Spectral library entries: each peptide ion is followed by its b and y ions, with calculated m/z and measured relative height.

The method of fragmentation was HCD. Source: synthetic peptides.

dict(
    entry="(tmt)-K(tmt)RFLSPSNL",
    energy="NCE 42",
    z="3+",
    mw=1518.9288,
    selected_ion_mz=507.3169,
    mz_values=[132.102, 246.145, 294.218, 372.268, 430.230, 445.802, 502.344, 545.860, 587.428, 594.387, 637.903, 694.924, 890.598],
    intensity_values=[98, 21, 6, 52, 6, 38, 50, 100, 6, 21, 60, 58, 4],
    assignment=["y1", "y2", "b1++", "b2++", "y4", "b3++", "b4++", "b5++", "b1", "b6++", "b7++", "b8++", "b3"]
)

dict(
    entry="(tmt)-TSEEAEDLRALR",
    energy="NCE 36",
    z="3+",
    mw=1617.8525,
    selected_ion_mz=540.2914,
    mz_values=[175.119, 258.174, 288.203, 314.716, 331.218, 359.240, 372.230, 418.250, 472.270, 536.791, 547.292, 628.425, 630.817, 644.828, 666.336, 676.335, 722.878, 747.372, 876.415, 991.442],
    intensity_values=[12, 1, 1, 100, 3, 6, 6, 3, 7, 3, 8, 2, 2, 3, 2, 11, 3, 5, 3, 19],
    assignment=["y1", "y4++", "y2", "y5++", "b1", "y3", "y6++", "b2", "y8++", "y9++", "b3", "y5", "b9++", "y11++", "b10++", "b4", "b11++", "b5", "b6", "b7"]
)

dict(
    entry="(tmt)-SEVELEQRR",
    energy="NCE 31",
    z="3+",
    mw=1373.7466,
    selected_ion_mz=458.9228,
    mz_values=[166.114, 175.119, 230.143, 294.664, 317.202, 331.220, 351.206, 415.728, 446.245, 465.262, 529.783, 545.313, 588.321, 600.825, 674.356, 701.405, 787.440, 916.482, 1044.541],
    intensity_values=[1, 32, 95, 4, 3, 1, 100, 4, 56, 29, 5, 50, 6, 32, 88, 3, 17, 24, 2],
    assignment=["y2++", "y1", "y3++", "y4++", "b1", "y2", "y5++", "y6++", "b2", "y7++", "y8++", "b3", "y4", "b8++", "b4", "y5", "b5", "b6", "b7"]
)

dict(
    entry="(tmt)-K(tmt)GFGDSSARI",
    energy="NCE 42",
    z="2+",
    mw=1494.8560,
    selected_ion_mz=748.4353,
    mz_values=[288.203, 359.240, 482.287, 525.803, 533.304, 569.319, 587.428, 604.837, 644.450, 648.331, 682.888, 848.539, 909.442, 963.566, 1137.630],
    intensity_values=[4, 5, 48, 12, 100, 20, 23, 14, 7, 4, 14, 4, 10, 40, 5],
    assignment=["y2", "y3", "b5++", "b6++", "y5", "b7++", "b1", "b8++", "b2", "y6", "b9++", "b4", "y9", "b5", "b7"]
)

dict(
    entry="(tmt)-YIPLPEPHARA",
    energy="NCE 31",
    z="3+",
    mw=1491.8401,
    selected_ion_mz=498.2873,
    mz_values=[227.630, 276.156, 317.193, 389.204, 454.252, 506.318, 551.305, 603.370, 680.347, 716.454, 777.400, 890.484, 942.550],
    intensity_values=[4, 25, 4, 14, 6, 100, 56, 5, 6, 36, 49, 1, 5],
    assignment=["y4++", "y5++", "y3", "y7++", "y4", "b2", "y5", "b3", "y6", "b4", "y7", "y8", "b6"]
)

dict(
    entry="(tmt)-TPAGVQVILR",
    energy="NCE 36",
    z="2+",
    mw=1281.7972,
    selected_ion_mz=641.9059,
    mz_values=[175.119, 288.203, 331.218, 401.287, 476.801, 499.308, 500.355, 556.329, 628.414, 655.398, 727.482, 783.456, 855.541, 882.525, 952.594, 995.609, 1108.693],
    intensity_values=[34, 6, 65, 4, 3, 4, 3, 21, 7, 18, 2, 30, 10, 19, 100, 8, 6],
    assignment=["y1", "y2", "b1", "y3", "y9++", "b3", "y4", "b4", "y5", "b5", "y6", "b6", "y8", "b7", "y9", "b8", "b9"]
)

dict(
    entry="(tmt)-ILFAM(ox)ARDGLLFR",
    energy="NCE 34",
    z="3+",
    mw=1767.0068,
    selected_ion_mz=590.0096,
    mz_values=[175.119, 322.187, 343.254, 435.271, 438.756, 456.338, 474.275, 524.812, 547.792, 548.355, 582.326, 583.311, 603.407, 605.377, 610.837, 656.845, 667.379, 674.444, 713.387, 720.404, 723.921, 797.455, 821.479],
    intensity_values=[100, 12, 34, 12, 6, 24, 26, 6, 2, 6, 45, 10, 37, 68, 8, 5, 30, 40, 17, 29, 55, 28, 6],
    assignment=["y1", "y2", "b1", "y3", "y7++", "b2", "y8++", "b7++", "y9++", "y4", "b8++", "y10++", "b3", "y5", "b9++", "y11++", "b10++", "b4", "y12++", "y6", "b11++", "b12++", "b5"]
)

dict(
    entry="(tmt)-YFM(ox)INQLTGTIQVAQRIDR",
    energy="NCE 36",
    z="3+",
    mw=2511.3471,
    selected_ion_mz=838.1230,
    mz_values=[175.119, 280.169, 290.146, 379.717, 393.234, 403.230, 429.251, 493.281, 540.302, 549.823, 559.331, 600.346, 628.857, 679.381, 687.337, 735.923, 758.427, 799.952, 800.421, 856.974, 857.495, 913.516, 914.464, 985.554, 987.033, 1042.523, 1060.568, 1098.638, 1155.607, 1169.625, 1199.686, 1256.707, 1357.755],
    intensity_values=[100, 3, 5, 3, 40, 7, 5, 5, 29, 8, 2, 6, 20, 10, 31, 10, 5, 6, 20, 17, 16, 18, 15, 7, 3, 14, 8, 5, 7, 20, 3, 7, 4],
    assignment=["y1", "y4++", "y2", "y6++", "b1", "y3", "y7++", "y8++", "b2", "y9++", "y4", "y10++", "y11++", "y12++", "b3", "y13++", "y6", "y14++", "b4", "y15++", "y7", "y16++", "b5", "y8", "y17++", "b6", "y18++", "y9", "b7", "b18++", "y10", "y11", "y12"]
)

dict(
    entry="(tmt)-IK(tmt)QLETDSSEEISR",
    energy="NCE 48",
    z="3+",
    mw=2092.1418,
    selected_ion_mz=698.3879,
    mz_values=[175.119, 262.151, 343.254, 350.760, 375.235, 414.789, 471.331, 504.278, 535.852, 586.376, 633.320, 643.890, 687.406, 700.512, 720.352, 730.922, 807.384, 828.571, 922.411, 1023.459, 1152.501, 1265.586],
    intensity_values=[100, 26, 49, 30, 36, 41, 18, 23, 20, 5, 4, 34, 5, 3, 5, 2, 32, 3, 3, 4, 1, 2],
    assignment=["y1", "y2", "b1", "b2++", "y3", "b3++", "b4++", "y4", "b5++", "b6++", "y5", "b7++", "b8++", "b2", "y6", "b9++", "y7", "b3", "y8", "y9", "y10", "y11"]
)

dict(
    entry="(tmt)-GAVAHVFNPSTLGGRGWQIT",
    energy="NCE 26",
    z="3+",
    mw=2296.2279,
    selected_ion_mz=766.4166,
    mz_values=[233.150, 333.200, 361.208, 382.734, 456.269, 513.290, 528.334, 561.817, 605.333, 636.838, 655.856, 665.393, 693.860, 712.398, 740.909, 760.410, 764.462, 767.394, 817.432, 847.470, 874.453, 911.530, 969.021, 987.537, 1025.573, 1033.050, 1088.585, 1089.592, 1175.617, 1272.670, 1386.712, 1533.781],
    intensity_values=[4, 78, 2, 62, 35, 100, 14, 6, 8, 19, 5, 14, 4, 10, 4, 24, 7, 7, 5, 5, 18, 5, 4, 9, 10, 13, 9, 4, 6, 30, 9, 4],
    assignment=["y2", "b5++", "y3", "b6++", "b7++", "b8++", "b4", "b9++", "b10++", "y12++", "b11++", "b5", "y13++", "b12++", "b13++", "y6", "b6", "y14++", "y7", "b15++", "y8", "b7", "b17++", "y9", "b8", "b18++", "y10", "b19++", "y11", "y12", "y13", "y14"]
)

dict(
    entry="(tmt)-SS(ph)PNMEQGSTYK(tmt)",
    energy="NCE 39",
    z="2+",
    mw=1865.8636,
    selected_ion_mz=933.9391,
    mz_values=[317.202, 376.276, 484.201, 539.339, 640.387, 695.296, 727.419, 784.440, 912.499, 955.379, 1041.541, 1172.582, 1383.678],
    intensity_values=[68, 100, 15, 60, 36, 11, 27, 54, 32, 4, 19, 11, 27],
    assignment=["b1", "y1", "b2", "y2", "y3", "b4", "y4", "y5", "y6", "b6", "y7", "y8", "y10"]
)

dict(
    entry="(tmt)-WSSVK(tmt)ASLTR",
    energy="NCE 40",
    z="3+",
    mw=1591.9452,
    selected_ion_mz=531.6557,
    mz_values=[175.119, 276.167, 389.251, 416.250, 452.793, 476.283, 502.327, 503.282, 523.824, 545.843, 547.320, 559.342, 589.359, 590.314, 602.858, 659.400, 689.382, 709.924, 904.578, 1090.678, 1117.677, 1177.710],
    intensity_values=[100, 9, 10, 27, 7, 14, 7, 16, 60, 20, 18, 38, 68, 29, 81, 26, 19, 36, 8, 7, 3, 19],
    assignment=["y1", "y2", "y3", "b1", "y6++", "y4", "y7++", "b2", "b5++", "y8++", "y5", "b6++", "y9++", "b3", "b7++", "b8++", "b4", "b9++", "y6", "y8", "b6", "y9"]
)